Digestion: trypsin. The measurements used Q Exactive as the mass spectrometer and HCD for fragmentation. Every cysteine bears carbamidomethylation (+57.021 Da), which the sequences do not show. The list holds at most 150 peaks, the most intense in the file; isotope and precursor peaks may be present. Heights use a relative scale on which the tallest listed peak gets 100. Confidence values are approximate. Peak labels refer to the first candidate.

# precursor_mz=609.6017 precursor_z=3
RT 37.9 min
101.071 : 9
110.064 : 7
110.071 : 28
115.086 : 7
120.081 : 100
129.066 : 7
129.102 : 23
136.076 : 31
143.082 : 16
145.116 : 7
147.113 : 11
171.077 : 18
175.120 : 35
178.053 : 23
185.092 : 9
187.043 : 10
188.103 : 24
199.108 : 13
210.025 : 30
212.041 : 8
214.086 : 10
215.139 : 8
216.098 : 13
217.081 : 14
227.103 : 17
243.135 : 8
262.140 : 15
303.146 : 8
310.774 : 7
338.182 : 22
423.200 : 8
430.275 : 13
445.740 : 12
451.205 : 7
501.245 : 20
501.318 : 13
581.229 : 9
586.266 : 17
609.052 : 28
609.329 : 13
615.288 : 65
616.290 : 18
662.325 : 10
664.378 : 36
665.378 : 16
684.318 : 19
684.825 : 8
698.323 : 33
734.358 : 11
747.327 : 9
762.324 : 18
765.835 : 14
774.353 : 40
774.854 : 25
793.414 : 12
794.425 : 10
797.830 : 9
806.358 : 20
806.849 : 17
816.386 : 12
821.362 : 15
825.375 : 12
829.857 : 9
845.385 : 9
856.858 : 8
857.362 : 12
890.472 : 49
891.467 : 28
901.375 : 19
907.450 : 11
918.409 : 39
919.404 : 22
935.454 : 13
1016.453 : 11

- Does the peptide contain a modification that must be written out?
  Yes. On the peptide: oxidation on M10.

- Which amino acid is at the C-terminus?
  Arginine, symbol R.

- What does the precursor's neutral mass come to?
  It is 1825.783 Da, since (m/z − 1.00728) × 3 gives that value.

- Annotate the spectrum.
  120.081 is imm F, 615.288 is y4+, 774.353 is y12-CH4SO++, 918.409 is b8+, 175.120 is y1+, 698.323 is y5-CH4SO+, 136.076 is imm Y, 774.854 is y12-CH4SO++ 13C, 188.103 is a2+, 338.182 is y2+, 501.245 is y3+, 806.358 is y12++, 901.375 is b8-NH3+, 762.324 is y5+, 616.290 is y4+ 13C, 216.098 is b2+

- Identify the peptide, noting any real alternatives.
  NTYRPDGNFM(+15.99)NYYR (confidence 0.99)

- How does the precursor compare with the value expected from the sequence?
  The error is -0.5 ppm, given a calculated m/z of 609.6020.

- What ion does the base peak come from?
  m/z 120.081 is imm F: the immonium ion of phenylalanine.

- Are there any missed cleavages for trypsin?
  No site was missed.

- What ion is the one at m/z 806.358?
  The peak at m/z 806.358 belongs to y12++, i.e. the last 12 residues (YRPDGNFMNYYR), charge 2+.